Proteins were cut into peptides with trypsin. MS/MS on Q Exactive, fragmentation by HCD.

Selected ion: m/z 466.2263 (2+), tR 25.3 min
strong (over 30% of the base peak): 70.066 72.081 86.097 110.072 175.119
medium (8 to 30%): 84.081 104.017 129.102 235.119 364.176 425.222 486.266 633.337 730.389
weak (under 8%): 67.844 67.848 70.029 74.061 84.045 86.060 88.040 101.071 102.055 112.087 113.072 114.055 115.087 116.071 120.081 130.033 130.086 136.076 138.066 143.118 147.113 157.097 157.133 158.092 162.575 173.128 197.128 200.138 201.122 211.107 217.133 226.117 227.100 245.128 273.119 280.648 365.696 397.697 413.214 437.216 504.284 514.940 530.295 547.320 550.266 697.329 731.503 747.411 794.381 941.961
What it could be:
  HPFM[Oxidation]IDR	confident, 98%
Chemical formula: C41H62N12O11S; Monoisotopic mass: 930.4382 Da; Precursor error: -0.1 ppm; Intensity explained: 60%; Backbone bonds with an ion: 4 of 6; Measured neutral mass: 930.438 Da
Fragment assignments: 110.072 H immonium; 70.066 P immonium; 175.119 y1; 86.097 L/I immonium; 730.389 y6-CH4SO; 235.119 b2; 633.337 y5-CH4SO; 364.176 b3-H2O; 486.266 y4-CH4SO; 112.087 R-NH3 immonium; 158.092 y1-NH3; 217.133 internal PF-CO; 120.081 F immonium; 550.266 y4; 397.697 y6^2; 88.040 D immonium; 245.128 internal PF; 794.381 y6; 697.329 y5; 365.696 y6-CH4SO^2; 273.119 y2-NH3